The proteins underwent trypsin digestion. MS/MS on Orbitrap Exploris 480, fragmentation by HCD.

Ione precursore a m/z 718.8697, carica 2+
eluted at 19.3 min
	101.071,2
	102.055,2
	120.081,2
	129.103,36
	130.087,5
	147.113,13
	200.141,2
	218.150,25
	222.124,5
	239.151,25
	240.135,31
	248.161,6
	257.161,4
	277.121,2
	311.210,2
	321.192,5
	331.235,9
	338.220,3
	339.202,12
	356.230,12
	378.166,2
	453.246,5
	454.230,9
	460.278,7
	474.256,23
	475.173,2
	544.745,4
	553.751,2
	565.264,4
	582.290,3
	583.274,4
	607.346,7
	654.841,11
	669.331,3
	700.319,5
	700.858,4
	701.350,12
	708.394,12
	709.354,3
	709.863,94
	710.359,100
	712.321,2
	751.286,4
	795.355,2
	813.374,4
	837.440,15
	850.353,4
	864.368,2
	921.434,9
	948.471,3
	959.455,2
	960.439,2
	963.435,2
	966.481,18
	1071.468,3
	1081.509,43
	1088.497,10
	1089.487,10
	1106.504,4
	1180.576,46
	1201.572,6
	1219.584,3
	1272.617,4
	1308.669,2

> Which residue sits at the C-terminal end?
The residue is lysine (K).

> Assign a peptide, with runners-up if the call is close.
QKVDEETFEIAK (near certain)

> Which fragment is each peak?
710.36 -> precursor-NH3^2, 709.86 -> precursor-H2O^2, 1180.58 -> y10, 1081.51 -> y9, 129.10 -> y1-H2O, 240.14 -> b2-NH3, 239.15 -> b2-H2O, 218.15 -> y2, 966.48 -> y8, 837.44 -> y7, 147.11 -> y1, 708.39 -> y6, 356.23 -> b3, 339.20 -> b3-NH3, 654.84 -> y11^2, 1088.50 -> b9-H2O, 331.24 -> y3, 454.23 -> b4-NH3, 460.28 -> y4, 607.35 -> y5, 1201.57 -> b10-H2O, 130.09 -> y1-NH3, 453.25 -> b4-H2O, 257.16 -> b2, 1106.50 -> b9, 583.27 -> b5-NH3, 544.75 -> b9-H2O^2, 1272.62 -> b11-H2O, 582.29 -> b5-H2O, 338.22 -> b3-H2O, 948.47 -> y8-H2O, 1219.58 -> b10, 120.08 -> F immonium, 102.06 -> E immonium, 200.14 -> y2-H2O, 960.44 -> b8-NH3, 378.17 -> internal-ETF, 712.32 -> b6-NH3, 959.46 -> b8-H2O, 101.07 -> a1, 1308.67 -> y11, 553.75 -> b9^2, 277.12 -> internal-FE

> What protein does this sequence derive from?
Aspartate--tRNA(Asp/Asn) ligase (aspS, Q6LWU0, Methanococcus maripaludis), residues 59 to 70.

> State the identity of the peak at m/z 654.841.
m/z 654.841 is identified as y11^2, representing the last 11 residues (KVDEETFEIAK), charge 2+.